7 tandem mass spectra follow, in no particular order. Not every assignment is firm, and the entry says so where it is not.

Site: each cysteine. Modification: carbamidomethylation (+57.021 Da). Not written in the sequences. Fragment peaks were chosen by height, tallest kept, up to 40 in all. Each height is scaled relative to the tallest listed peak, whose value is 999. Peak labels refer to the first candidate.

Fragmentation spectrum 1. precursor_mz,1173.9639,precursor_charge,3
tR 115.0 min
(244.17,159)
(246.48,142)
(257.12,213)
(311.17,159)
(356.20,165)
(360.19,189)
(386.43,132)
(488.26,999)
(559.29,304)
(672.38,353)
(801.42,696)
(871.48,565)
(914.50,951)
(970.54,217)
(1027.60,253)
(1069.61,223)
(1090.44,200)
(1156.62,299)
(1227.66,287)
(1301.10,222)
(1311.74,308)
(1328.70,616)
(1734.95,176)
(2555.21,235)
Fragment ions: 488.26: y5; 559.29: y6 +A; 672.38: y7 +L; 801.42: y8 +E; 914.50: y9 +L; 1027.60: y10 +I; 1156.62: y11 +E; 1227.66: y12 +A; 1328.70: y13 +T; 257.12: internal NAA; 356.20: internal LAGN; 360.19: internal PVY
ID: PKYRIGVGAPVYMAAVLEYLTAEILELAGNAAR, probability 90%
Modifications: none | Error: -7.4 ppm | Protein's organism: Homo sapiens | Observed mass: 3518.870 Da | Order not fixed by the main ion series: P1-L20, G29-R33

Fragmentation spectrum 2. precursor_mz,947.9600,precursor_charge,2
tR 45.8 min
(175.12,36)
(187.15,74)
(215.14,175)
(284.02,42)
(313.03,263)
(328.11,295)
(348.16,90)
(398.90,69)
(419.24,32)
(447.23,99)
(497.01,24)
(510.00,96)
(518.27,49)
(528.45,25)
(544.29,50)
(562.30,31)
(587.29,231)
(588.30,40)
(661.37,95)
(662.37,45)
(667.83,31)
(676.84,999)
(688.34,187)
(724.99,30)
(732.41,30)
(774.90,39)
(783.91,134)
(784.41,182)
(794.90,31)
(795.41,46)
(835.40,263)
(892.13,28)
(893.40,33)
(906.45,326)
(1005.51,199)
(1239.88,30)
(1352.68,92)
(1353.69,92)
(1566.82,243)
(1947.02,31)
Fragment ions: 175.12: y1 +R; 587.29: y5; 688.34: y6 +T; 835.40: y7 +F; 906.45: y8 +A; 1005.51: y9 +V; 1352.68: y12 +PSY; 676.84: y12 2+; 1566.82: y14 +IT; 783.91: y14 2+; 667.83: y12-H2O 2+; 774.90: y14-H2O 2+; 348.16: internal PSY; 419.24: internal VAFT; 447.23: internal PSYV; 518.27: internal PSYVA; 784.41: y14 2+ iso1; 1353.69: y12 iso1
ID: GN(deam)RITPSYVAFTPEGER, probability 65%; or GNRITPSYVAFTPEGER isolated at M+1, probability 25%
Protein's organism: Homo sapiens | Observed mass: 1893.905 Da

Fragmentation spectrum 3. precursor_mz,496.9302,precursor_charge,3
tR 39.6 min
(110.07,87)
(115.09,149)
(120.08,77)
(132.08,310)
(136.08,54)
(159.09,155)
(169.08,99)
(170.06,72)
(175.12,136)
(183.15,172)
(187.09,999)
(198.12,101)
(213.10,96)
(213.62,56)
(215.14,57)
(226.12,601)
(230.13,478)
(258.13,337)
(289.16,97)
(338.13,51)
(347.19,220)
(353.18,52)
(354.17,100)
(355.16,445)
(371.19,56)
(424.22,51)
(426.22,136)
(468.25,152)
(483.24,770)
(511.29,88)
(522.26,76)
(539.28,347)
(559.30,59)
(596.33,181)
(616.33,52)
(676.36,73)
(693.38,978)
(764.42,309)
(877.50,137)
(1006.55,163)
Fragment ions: 175.12: y1 +R; 289.16: y2 +N; 426.22: y3 +H; 213.62: y3 2+; 596.33: y5 +IG; 693.38: y6 +P; 347.19: y6 2+; 764.42: y7 +A; 877.50: y8 +L; 616.33: y11 2+ +PQE; 258.13: b2 +AW; 1006.55: b9; 676.36: y6-NH3; 230.13: a2; 198.12: internal PQ-CO; 226.12: internal PQ; 353.18: internal QEL-H2O; 355.16: internal PQE; 371.19: internal QEL; 468.25: internal PQEL; 539.28: internal PQELA; 110.07: H immonium; 159.09: W immonium
ID: AWPQELAPIGHNR, probability 99%
Modifications: none | Error: +3.6 ppm | Protein's organism: Homo sapiens | Observed mass: 1487.769 Da | Order not fixed by the main ion series: A1-W2, P3-E5

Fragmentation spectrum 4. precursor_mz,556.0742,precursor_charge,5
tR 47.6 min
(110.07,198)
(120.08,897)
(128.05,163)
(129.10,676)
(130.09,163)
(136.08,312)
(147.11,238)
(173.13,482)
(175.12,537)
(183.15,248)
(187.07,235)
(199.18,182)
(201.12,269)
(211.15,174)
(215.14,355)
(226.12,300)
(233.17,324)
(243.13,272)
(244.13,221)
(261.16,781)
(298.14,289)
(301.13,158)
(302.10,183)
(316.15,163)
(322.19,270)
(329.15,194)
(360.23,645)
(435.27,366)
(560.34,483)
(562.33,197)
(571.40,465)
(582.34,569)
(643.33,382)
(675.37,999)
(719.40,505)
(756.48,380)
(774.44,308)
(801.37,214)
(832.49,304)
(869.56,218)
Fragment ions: 175.12: y1 +R; 322.19: y2 +F; 435.27: y3 +I; 582.34: y4 +F; 719.40: y5 +H; 832.49: y6 +L; 562.33: y8 2+ +YK; 302.10: internal GED; 110.07: H immonium; 120.08: F immonium; 136.08: Y immonium
ID: (ac)-PYTIMFGPDKCGEDYKLHFIFR, probability 90%
Modifications: acetylation on the N-terminus | Error: +5.6 ppm | Protein's organism: Homo sapiens | Observed mass: 2775.335 Da | Order not fixed by the main ion series: P1-D14, Y15-K16

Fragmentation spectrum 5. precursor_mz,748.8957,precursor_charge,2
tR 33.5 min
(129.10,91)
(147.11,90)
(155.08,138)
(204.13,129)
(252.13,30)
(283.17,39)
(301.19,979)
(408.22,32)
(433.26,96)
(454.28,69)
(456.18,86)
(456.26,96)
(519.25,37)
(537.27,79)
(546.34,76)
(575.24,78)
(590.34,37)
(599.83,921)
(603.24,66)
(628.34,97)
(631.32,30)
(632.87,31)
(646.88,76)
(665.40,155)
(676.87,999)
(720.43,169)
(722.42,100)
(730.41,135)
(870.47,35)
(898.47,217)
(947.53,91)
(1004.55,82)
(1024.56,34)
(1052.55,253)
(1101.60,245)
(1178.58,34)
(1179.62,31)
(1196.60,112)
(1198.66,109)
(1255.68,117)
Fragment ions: 147.11: y1 +K; 204.13: y2 +G; 301.19: y3 +P; 665.40: y7; 722.42: y8 +G; 947.53: y10 +PQ; 1004.55: y11 +G; 1101.60: y12 +P; 1198.66: y13 +P; 599.83: y13 2+; 1255.68: y14 +G; 628.34: y14 2+; 676.87: y15 2+ +P; 1196.60: b14; 129.10: y1-H2O; 283.17: y3-H2O; 1178.58: b14-H2O; 155.08: internal PG; 252.13: internal PGP
ID: GSPGPPGPQGPPGLPGK, probability 99%
Modifications: none | Error: -1.0 ppm | Protein's organism: Homo sapiens | Observed mass: 1495.777 Da | Order not fixed by the main ion series: G1-S2, P8-Q9, P11-L14

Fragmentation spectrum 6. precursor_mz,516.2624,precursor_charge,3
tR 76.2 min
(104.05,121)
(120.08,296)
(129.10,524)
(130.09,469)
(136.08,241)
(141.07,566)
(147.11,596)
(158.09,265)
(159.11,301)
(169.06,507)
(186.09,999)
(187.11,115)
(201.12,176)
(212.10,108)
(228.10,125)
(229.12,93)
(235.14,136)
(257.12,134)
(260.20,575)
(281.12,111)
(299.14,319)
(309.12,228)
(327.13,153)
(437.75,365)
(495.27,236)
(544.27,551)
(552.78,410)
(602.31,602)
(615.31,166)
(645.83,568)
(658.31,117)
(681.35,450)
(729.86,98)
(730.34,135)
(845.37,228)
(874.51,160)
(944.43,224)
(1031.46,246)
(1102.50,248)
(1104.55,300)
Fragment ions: 147.11: y1 +K; 260.20: y2 +L; 437.75: y7 2+; 495.27: y8 2+ +D; 1104.55: y9 +D; 552.78: y9 2+; 602.31: y10 2+ +V; 645.83: y11 2+ +S; 681.35: y12 2+ +A; 186.09: b2 +AN; 257.12: b3 +A; 129.10: y1-H2O; 130.09: y1-NH3; 729.86: y13-NH3 2+; 169.06: b2-NH3; 327.13: b4-NH3; 158.09: a2; 159.11: internal SV-CO; 187.11: internal SV
ID: ANASVDDSRLEELK, probability 99%
Modifications: none | Error: +1.2 ppm | Protein's organism: Homo sapiens | Observed mass: 1545.765 Da | Order not fixed by the main ion series: A1-N2, S8-E12

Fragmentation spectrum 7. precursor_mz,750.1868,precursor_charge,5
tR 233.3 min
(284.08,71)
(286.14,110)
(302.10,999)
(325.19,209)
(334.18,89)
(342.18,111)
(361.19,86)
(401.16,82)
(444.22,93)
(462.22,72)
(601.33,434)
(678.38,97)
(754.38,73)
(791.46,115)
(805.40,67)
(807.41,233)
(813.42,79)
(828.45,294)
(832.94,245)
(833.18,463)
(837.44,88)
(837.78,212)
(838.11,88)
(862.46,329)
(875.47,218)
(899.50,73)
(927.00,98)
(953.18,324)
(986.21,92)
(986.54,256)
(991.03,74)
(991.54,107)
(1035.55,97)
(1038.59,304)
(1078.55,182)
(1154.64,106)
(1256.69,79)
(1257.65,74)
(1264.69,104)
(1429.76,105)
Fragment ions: 462.22: y4; 1264.69: y10; 862.46: y14 2+; 837.44: y21 3+; 953.18: y24 3+ +SFI; 986.21: y25 3+ +V; 302.10: b3 +DAD; 401.16: b4 +V; 444.22: y4-H2O; 284.08: b3-H2O; 286.14: internal ADV; 334.18: internal FVS; 342.18: internal VQN; 361.19: internal NFV; 986.54: y25 3+ iso1
ID: DADVQNFVSFISKDSIQKSLQMYLERLKEEKG isolated at M+1, probability 50%; or DADVQNFVSFISKDSIQ(deam)KSLQMYLERLKEEKG, probability 30%; or DADVQNFVSFISKDSIQKSLQ(deam)MYLERLKEEKG, probability 5%
Protein's organism: Homo sapiens | Observed mass: 3745.898 Da (M+1 peak)

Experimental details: The sample was taken from Homo sapiens. Fragmentation mode: HCD.